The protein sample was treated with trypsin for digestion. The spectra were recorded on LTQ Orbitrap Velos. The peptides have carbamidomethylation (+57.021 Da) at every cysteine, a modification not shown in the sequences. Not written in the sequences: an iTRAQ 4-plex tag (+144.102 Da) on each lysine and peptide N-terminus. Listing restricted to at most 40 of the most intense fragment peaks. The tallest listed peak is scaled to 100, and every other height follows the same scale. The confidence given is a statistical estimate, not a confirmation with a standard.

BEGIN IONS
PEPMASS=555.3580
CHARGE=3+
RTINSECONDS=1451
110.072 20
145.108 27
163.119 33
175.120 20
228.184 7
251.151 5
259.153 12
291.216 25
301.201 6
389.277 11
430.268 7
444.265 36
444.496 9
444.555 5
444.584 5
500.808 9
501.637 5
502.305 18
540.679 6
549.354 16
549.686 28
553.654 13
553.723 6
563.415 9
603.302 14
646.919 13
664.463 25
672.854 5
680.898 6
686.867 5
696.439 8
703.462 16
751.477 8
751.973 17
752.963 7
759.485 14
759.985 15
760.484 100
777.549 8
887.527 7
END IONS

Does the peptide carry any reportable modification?
No reportable modification.

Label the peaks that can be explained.
| m/z | ion |
|---|---|
| 291.216 | y1 +K |
| 563.415 | y2 +K |
| 664.463 | y3 +T |
| 777.549 | y4 +I |
| 389.277 | y4^2 |
| 646.919 | y7^2 +KNE |
| 703.462 | y8^2 +L |
| 259.153 | b1 +N |
| 887.527 | b5 |
| 444.265 | b5^2 |
| 500.808 | b6^2 +I |
| 502.305 | y6-17^2 |
| 549.354 | precursor-18^3 |
| 549.686 | precursor-17^3 |
| 145.108 | whole tag |

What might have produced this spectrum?
NLKNEITKK - almost certain, 99%

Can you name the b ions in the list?
b1, b5 and b6.